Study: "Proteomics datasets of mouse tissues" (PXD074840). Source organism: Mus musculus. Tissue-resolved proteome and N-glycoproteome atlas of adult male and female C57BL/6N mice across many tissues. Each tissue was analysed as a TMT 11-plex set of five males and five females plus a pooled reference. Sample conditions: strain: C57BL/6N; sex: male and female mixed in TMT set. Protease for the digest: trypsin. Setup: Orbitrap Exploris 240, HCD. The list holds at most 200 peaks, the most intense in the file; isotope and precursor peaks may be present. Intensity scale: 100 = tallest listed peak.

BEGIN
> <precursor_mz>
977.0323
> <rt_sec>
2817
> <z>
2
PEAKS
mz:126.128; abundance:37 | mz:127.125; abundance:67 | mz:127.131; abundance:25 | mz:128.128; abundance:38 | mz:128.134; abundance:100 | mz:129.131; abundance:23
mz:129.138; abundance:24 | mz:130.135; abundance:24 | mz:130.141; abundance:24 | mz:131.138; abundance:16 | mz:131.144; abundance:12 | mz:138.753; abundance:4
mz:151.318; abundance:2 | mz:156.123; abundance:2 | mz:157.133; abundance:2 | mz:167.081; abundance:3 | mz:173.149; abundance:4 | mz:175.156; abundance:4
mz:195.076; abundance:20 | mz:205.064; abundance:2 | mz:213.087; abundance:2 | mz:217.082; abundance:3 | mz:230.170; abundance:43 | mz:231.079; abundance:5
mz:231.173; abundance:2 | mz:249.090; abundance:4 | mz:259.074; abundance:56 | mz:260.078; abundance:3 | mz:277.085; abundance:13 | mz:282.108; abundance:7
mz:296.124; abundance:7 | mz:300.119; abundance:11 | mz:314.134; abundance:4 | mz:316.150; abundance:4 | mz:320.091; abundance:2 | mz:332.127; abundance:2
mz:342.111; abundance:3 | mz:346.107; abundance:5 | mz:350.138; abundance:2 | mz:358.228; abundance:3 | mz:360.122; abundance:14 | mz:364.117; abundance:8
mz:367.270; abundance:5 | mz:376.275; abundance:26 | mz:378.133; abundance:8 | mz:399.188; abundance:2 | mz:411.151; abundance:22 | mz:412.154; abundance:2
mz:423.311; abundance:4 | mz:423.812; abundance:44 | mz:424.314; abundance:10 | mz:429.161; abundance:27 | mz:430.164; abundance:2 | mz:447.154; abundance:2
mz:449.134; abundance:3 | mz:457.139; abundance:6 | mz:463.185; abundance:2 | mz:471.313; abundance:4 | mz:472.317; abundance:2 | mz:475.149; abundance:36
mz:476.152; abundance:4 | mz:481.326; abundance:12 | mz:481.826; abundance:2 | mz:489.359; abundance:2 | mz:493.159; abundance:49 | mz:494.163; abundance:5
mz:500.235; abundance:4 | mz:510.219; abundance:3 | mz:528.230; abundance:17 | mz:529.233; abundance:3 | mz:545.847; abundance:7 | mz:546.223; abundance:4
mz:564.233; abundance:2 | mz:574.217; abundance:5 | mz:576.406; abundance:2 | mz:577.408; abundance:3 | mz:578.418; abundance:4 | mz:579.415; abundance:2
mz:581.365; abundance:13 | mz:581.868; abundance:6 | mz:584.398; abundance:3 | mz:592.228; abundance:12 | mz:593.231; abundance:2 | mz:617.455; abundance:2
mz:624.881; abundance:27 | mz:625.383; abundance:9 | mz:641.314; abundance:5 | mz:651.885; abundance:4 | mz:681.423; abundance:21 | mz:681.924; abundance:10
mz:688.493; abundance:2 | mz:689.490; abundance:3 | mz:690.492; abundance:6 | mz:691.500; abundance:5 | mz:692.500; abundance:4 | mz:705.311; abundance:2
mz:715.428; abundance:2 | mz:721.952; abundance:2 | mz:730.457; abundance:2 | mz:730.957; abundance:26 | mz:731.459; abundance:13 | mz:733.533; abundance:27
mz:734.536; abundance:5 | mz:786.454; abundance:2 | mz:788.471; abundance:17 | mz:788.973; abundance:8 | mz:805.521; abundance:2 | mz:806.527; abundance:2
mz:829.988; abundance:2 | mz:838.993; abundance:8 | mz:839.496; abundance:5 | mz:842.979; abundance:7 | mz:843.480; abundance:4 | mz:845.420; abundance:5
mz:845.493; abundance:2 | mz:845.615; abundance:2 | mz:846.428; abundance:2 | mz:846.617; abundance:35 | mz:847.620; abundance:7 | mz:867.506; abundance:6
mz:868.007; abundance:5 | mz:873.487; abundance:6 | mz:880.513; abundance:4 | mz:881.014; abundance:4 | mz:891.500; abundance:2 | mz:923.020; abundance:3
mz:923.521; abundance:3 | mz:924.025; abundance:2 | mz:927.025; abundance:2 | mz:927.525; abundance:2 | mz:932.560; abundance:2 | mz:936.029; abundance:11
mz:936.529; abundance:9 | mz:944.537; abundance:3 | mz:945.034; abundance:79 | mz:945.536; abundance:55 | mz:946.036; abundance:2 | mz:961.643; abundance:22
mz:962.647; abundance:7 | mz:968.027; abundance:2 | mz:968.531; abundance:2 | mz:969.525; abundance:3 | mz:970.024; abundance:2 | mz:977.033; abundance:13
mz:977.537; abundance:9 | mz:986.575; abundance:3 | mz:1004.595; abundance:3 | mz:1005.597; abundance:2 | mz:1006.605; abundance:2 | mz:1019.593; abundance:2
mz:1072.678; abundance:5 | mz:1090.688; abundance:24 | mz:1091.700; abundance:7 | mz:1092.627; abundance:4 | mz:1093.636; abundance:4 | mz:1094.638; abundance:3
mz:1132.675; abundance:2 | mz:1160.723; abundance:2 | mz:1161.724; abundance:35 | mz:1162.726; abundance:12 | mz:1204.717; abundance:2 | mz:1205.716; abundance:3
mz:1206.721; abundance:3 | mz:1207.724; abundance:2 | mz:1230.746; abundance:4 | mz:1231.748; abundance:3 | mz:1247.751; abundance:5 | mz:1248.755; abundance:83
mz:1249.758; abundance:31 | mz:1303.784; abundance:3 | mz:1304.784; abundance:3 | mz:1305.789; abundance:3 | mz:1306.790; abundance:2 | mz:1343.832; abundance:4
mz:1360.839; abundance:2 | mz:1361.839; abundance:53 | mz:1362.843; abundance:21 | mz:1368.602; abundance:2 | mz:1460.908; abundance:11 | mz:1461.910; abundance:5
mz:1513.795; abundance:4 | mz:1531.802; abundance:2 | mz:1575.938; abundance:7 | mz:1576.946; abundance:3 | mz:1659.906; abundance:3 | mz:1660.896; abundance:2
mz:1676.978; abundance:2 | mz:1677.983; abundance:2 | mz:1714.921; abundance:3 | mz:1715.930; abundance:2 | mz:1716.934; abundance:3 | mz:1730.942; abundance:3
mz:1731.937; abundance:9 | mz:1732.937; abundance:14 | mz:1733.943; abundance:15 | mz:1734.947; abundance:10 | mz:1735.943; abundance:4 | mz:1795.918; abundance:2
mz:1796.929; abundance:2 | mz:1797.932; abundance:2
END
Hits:
1. [+42.0106]-SM[+15.9949]TDVLSAEDIK[+229.1629]K[+229.1629] (99%)
Modifications: acetylation on the N-terminus, oxidation on M2, a TMT 6/10/11-plex tag on K12 and a TMT 6/10/11-plex tag on K13
Formula: C78[13C]8H147N17[15N]2O29S
Error: -2.1 ppm
Intensity explained: 75%
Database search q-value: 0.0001
From protein: Parvalbumin alpha (Pvalb, P32848)
Position in protein: 2-14
Organism: Mus musculus
Order taken from the database: S1-M2
Fragment ions: 376.275 -> y1 | 733.533 -> y2 | 846.617 -> y3 | 961.643 -> y4 | 1090.688 -> y5 | 1161.724 -> y6 | 581.365 -> y6++ | 1248.755 -> y7 | 624.881 -> y7++ | 1361.839 -> y8 | 681.423 -> y8++ | 1460.908 -> y9 | 730.957 -> y9++ | 1575.938 -> y10 | 788.471 -> y10++ | 1676.978 -> y11 | 838.993 -> y11++ | 277.085 -> b2 | 378.133 -> b3 | 493.159 -> b4 | 592.228 -> b5 | 705.311 -> b6 | 1072.678 -> y5-H2O | 1230.746 -> y7-H2O | 1343.832 -> y8-H2O | 721.952 -> y9-H2O++ | 829.988 -> y11-H2O++ | 213.087 -> b2-CH4SO | 259.074 -> b2-H2O | 314.134 -> b3-CH4SO | 360.122 -> b3-H2O | 429.161 -> b4-CH4SO | 475.149 -> b4-H2O | 528.230 -> b5-CH4SO | 574.217 -> b5-H2O | 641.314 -> b6-CH4SO | 1513.795 -> b12-CH4SO | 249.090 -> a2 | 350.138 -> a3 | 564.233 -> a5 | 945.034 -> prec-CH4SO++ | 968.027 -> prec-H2O++ | 977.033 -> prec++ | 217.082 -> internal TD | 316.150 -> internal TDV | 346.107 -> internal M[+15.9949]TD-H2O | 364.117 -> internal M[+15.9949]TD | 463.185 -> internal M[+15.9949]TDV | 230.170 -> intact tag | 126.128 -> reporter | 127.125 -> reporter | 127.131 -> reporter | 128.128 -> reporter | 128.134 -> reporter | 129.131 -> reporter | 129.138 -> reporter | 130.135 -> reporter | 130.141 -> reporter | 131.138 -> reporter | 131.144 -> reporter | 231.173 -> intact tag M+1 | 260.078 -> b2-H2O M+1 | 430.164 -> b4-CH4SO M+1 | 476.152 -> b4-H2O M+1 | 494.163 -> b4 M+1 | 529.233 -> b5-CH4SO M+1 | 581.868 -> y6++ M+1 | 593.231 -> b5 M+1 | 625.383 -> y7++ M+1 | 681.924 -> y8++ M+1 | 731.459 -> y9++ M+1 | 734.536 -> y2 M+1 | 788.973 -> y10++ M+1 | 839.496 -> y11++ M+1 | 847.620 -> y3 M+1 | 945.536 -> prec-CH4SO++ M+1 | 946.036 -> prec-CH4SO++ M+2 | 962.647 -> y4 M+1 | 968.531 -> prec-H2O++ M+1 | 977.537 -> prec++ M+1 | 1091.700 -> y5 M+1 | 1162.726 -> y6 M+1 | 1231.748 -> y7-H2O M+1 | 1249.758 -> y7 M+1 | 1362.843 -> y8 M+1 | 1461.910 -> y9 M+1 | 1576.946 -> y10 M+1 | 1677.983 -> y11 M+1